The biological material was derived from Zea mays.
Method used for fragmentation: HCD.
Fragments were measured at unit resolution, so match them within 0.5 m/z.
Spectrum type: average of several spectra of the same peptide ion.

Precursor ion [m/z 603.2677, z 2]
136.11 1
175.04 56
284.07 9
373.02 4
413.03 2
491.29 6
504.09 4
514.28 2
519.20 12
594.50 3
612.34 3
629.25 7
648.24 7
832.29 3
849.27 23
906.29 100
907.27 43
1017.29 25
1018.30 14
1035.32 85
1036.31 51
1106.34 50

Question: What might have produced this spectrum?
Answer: VAEGDSEDIDR - very high

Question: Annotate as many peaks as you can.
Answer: 175.04 = y1, 629.25 = y5-H2O, 832.29 = y7-NH3, 849.27 = y7, 906.29 = y8, 907.27 = y8 iso1, 1017.29 = y9-H2O, 1035.32 = y9, 1036.31 = y9 iso1, 1106.34 = y10

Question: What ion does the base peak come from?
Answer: m/z: 906.29 | Ion: y8 | Description: the last 8 residues (GDSEDIDR), charge 1+